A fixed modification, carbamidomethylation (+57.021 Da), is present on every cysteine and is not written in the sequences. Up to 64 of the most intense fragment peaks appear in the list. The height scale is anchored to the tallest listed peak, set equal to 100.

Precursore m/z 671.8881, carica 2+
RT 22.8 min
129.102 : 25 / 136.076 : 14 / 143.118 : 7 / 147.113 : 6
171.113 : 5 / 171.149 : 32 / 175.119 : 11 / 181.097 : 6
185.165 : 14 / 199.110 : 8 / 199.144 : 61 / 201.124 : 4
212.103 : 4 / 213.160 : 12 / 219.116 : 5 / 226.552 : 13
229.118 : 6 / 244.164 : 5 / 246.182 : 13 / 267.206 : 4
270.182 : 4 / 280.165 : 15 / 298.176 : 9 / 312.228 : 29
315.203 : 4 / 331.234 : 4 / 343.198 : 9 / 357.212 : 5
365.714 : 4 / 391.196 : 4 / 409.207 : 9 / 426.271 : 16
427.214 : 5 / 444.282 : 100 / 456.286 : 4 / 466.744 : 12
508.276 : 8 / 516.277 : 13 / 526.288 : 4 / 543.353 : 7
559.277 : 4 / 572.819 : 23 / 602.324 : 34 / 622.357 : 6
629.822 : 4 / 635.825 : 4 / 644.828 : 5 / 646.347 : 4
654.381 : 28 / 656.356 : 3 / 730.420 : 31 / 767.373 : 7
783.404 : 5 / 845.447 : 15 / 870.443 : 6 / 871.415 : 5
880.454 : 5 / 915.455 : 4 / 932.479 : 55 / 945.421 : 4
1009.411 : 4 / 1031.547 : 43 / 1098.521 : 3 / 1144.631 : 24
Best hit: VVIVSDKPQTTR
Certainty: 0.99
Calculated monoisotopic mass: 1341.7616 Da; Precursor mass error: +0.0 ppm; Cleavages seen: 8 of 11; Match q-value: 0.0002; Taxon: Fervidobacterium pennivorans
Fragment annotation:
199.14,b2
932.48,y8
1031.55,y9
602.32,y5
171.15,a2
730.42,y6
312.23,b3
1144.63,y10
572.82,y10 2+
845.45,y7
185.17,internal VI-CO
516.28,y9 2+
213.16,internal VI
466.74,y8 2+
175.12,y1
622.36,y11 2+
365.71,y6 2+
915.46,y8-NH3

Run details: This sample is of Fervidobacterium pennivorans DSM 9078 origin. Sample details: strain: DSM 9078; genome: CP003260. Protein cleavage by trypsin. Instrument for these spectra: Orbitrap Exploris 480.